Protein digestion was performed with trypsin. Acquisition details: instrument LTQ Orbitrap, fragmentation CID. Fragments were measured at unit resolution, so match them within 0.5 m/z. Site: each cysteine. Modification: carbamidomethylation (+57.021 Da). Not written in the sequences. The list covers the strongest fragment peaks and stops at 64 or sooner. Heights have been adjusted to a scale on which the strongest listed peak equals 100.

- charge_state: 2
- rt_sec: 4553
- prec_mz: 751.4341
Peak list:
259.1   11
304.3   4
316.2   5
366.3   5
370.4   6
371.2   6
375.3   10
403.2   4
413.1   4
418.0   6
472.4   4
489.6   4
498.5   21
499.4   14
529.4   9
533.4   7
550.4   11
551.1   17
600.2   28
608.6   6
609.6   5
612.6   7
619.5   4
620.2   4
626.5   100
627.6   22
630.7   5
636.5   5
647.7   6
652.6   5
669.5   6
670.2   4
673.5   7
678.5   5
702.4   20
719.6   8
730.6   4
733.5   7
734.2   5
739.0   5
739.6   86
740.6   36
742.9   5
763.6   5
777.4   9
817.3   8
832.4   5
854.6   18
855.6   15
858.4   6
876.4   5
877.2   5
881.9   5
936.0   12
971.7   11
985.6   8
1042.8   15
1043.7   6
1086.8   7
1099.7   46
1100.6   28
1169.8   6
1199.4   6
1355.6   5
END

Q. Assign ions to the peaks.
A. 304.3 = b3, 375.3 = a4, 403.2 = b4, 529.4 = y4, 550.4 = y10(2+), 600.2 = y11(2+), 608.6 = y5-H2O, 626.5 = y5, 627.6 = y5 iso1, 673.5 = y12(2+), 702.4 = y13(2+), 739.6 = y6, 740.6 = y6 iso1, 854.6 = y7, 858.4 = b9-H2O, 876.4 = b9, 985.6 = y8, 1042.8 = y9, 1043.7 = y9 iso1, 1086.8 = b11, 1099.7 = y10, 1100.6 = y10 iso1

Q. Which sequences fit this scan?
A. VGFVGGMDIPLIRK
Chance of being right: 99%